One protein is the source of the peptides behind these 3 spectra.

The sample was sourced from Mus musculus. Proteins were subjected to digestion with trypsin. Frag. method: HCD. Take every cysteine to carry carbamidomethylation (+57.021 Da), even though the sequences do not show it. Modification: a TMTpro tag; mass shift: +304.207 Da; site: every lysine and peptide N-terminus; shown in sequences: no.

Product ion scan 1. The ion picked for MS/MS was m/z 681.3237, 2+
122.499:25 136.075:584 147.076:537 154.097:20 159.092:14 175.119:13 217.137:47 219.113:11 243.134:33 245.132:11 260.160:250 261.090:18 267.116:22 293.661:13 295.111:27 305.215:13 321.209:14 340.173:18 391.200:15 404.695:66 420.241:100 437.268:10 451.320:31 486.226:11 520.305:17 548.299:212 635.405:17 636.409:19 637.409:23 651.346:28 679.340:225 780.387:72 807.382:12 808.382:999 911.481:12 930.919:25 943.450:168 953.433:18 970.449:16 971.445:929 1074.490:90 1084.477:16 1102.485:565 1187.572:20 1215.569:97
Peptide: DQMEYMLQ
P(correct): 0.99
Peaks accounted for: 136.075: Imm-Y, 147.076: y1, 217.137: int ML-CO, 243.134: y2-NH3, 245.132: int ML, 260.160: y2, 261.090: int ME, 267.116: int YM-CO, 295.111: int YM, 305.215: cleaved tag, 391.200: y3, 420.241: b1, 520.305: a2, 548.299: b2, 651.346: a3, 679.340: b3, 780.387: a4, 808.382: b4, 943.450: a5, 953.433: b5-H2O, 971.445: b5, 1074.490: a6, 1084.477: b6-H2O, 1102.485: b6, 1187.572: a7, 1215.569: b7

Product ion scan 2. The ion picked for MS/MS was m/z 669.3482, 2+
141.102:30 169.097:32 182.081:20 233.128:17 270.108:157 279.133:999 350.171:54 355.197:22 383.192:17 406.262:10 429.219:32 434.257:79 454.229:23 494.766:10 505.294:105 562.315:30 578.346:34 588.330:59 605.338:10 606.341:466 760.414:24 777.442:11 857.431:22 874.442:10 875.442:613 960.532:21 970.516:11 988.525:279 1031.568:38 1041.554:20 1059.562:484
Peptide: EATPGDIAPY
P(correct): 0.99
Peaks accounted for: 141.102: int AP-CO, 169.097: int AP, 182.081: y1, 270.108: int PGD, 279.133: y2, 350.171: y3, 383.192: int PGDI, 406.262: a1, 434.257: b1, 454.229: int PGDIA, 505.294: b2, 578.346: a3, 588.330: b3-H2O, 606.341: b3, 760.414: b5, 857.431: b6-H2O, 875.442: b6, 960.532: a7, 970.516: b7-H2O, 988.525: b7, 1031.568: a8, 1041.554: b8-H2O, 1059.562: b8

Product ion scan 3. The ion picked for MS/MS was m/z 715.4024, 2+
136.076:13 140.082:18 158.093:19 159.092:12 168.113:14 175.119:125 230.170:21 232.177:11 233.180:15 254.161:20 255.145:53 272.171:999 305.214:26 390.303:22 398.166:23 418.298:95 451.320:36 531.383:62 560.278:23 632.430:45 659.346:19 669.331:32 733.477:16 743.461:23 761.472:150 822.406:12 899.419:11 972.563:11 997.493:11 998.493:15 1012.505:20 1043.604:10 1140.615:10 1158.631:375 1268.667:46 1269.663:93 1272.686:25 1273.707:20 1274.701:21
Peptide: ILTEPNADPR
P(correct): 0.99
Peaks accounted for: 158.093: y1-NH3, 175.119: y1, 254.161: y2-H2O, 255.145: y2-NH3, 272.171: y2, 305.214: cleaved tag, 390.303: a1, 398.166: int PNAD, 418.298: b1, 531.383: b2, 632.430: b3, 669.331: y6, 733.477: a4, 743.461: b4-H2O, 761.472: b4, 899.419: y8, 972.563: b6, 1012.505: y9, 1043.604: b7, 1140.615: b8-H2O, 1158.631: b8

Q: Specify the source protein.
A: Importin-7 (Ipo7, Q9EPL8).

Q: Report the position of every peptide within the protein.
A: EATPGDIAPY (72-81), ILTEPNADPR (418-427), DQMEYMLQ (451-458).

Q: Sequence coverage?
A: 28 of 1038 residues (3%).